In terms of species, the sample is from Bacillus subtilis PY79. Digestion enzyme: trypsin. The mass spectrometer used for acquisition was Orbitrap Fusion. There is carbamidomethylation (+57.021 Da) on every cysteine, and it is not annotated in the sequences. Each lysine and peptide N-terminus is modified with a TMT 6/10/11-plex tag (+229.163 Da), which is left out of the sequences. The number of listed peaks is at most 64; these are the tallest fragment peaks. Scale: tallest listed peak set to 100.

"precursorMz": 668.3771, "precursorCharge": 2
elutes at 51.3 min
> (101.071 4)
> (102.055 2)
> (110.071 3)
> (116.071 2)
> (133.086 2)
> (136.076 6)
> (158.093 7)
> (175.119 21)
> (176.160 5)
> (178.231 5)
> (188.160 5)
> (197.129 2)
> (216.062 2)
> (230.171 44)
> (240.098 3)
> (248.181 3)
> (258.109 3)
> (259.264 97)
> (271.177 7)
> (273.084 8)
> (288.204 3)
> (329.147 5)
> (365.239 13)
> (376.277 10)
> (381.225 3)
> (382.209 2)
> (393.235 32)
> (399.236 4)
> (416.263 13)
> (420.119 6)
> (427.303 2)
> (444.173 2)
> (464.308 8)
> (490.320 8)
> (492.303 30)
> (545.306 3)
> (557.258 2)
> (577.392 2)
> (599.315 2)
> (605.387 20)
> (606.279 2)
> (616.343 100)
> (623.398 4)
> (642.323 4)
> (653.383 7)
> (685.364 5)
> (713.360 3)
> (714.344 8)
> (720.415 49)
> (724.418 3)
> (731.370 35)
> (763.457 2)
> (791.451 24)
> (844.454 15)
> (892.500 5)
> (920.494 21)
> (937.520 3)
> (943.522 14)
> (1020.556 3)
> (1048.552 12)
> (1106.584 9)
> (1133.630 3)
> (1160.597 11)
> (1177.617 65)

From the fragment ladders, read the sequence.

The precursor ion at m/z 668.3771 carries charge 2+, so its neutral mass is 1334.740 Da.

Stepping through the y ions from the C-terminus, beginning from water plus a proton (19.018):
y1 175.119: +156.101 = R
y2 288.204: +113.085 = L/I
y3 416.263: +128.059 = Q
y4 545.306: +129.043 = E
y5 616.343: +71.037 = A
y6 731.370: +115.027 = a gap consistent with D
y7 844.454: +113.084 = L/I
y8 943.522: +99.068 = V
MH+ exceeds the last y ion by 392.22, corresponding to Y with the terminal +229.16

b-ion ladder, read starting at the N-terminus, from a single proton (1.007):
b1 393.235: +392.228 = Y with the terminal +229.16
b2 492.303: +99.068 = V
b3 605.387: +113.084 = L/I
b4 720.415: +115.028 = a gap consistent with D
b5 791.451: +71.036 = A
b6 920.494: +129.043 = E
b7 1048.552: +128.058 = Q
Between the last b ion and the whole peptide (MH+ - H2O): 269.18 = a gap that fits L/I + R (order open)

That gives YVL<gap 115.028>AEQLR; these steps do not settle the rest. Any L could be I.

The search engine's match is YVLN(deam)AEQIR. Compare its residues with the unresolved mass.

115.028 = N(deam) (calculated 115.027)
The peptide's calculated mass is 1334.740 Da.

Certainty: 99%
Peak annotations: 101.071 (imm(Q)) | 102.055 (imm(E)) | 136.076 (imm(Y)) | 158.093 (y1-NH3) | 175.119 (y1) | 230.171 (cleaved tag) | 240.098 (int EQ-H2O) | 258.109 (int EQ) | 271.177 (y2-NH3) | 288.204 (y2) | 329.147 (int AEQ) | 365.239 (a1) | 393.235 (b1) | 399.236 (y3-NH3) | 416.263 (y3) | 444.173 (int N(deam)AEQ) | 464.308 (a2) | 492.303 (b2) | 545.306 (y4) | 577.392 (a3) | 599.315 (y5-NH3) | 605.387 (b3) | 616.343 (y5) | 713.360 (y6-H2O) | 714.344 (y6-NH3) | 720.415 (b4) | 731.370 (y6) | 763.457 (a5) | 791.451 (b5) | 844.454 (y7) | 892.500 (a6) | 920.494 (b6) | 943.522 (y8) | 1020.556 (a7) | 1048.552 (b7)